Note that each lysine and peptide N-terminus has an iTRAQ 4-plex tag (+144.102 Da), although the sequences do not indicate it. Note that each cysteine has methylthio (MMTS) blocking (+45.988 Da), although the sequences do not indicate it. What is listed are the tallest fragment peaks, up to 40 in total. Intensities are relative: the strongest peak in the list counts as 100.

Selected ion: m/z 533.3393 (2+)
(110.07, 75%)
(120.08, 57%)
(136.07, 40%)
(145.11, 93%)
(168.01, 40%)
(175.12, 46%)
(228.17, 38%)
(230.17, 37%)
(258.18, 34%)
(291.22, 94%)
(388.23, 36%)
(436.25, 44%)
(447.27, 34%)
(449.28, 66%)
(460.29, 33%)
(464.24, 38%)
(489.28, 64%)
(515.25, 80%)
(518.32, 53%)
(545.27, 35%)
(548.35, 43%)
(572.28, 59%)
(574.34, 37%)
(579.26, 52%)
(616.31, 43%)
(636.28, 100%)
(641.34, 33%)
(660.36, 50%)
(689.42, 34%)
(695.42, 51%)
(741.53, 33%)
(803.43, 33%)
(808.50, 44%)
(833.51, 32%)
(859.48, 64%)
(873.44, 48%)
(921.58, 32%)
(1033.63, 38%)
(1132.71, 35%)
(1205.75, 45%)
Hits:
1. ILFVGTK, probability 99%
Modified residues: only the fixed ones
Formula: C46[13C]6H88N10[15N]2O11
Theoretical neutral mass: 1064.6838 Da
Matched intensity: 20%
Protein match: Small ribosomal subunit protein uS2 (rpsB, A0A2W1KH19)
Taxon: Acidithiobacillus ferrooxidans
Precursor neutral mass: 1064.664 Da
Fragment assignments:
* 145.11 = whole tag
* 291.22 = y1
* 449.28 = y3
* 548.35 = y4
* 695.42 = y5
* 808.50 = y6

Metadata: Sample organism: Acidithiobacillus ferrooxidans ATCC 53993. The sample: strain: ATCC 53993; material: cells; itraq mix: control (114), adapted to 100 mM CdSO4 (115), 60 min shock in 75 mM CdSO4 (116). For digestion, trypsin was used. The instrument in this experiment was TripleTOF 5600.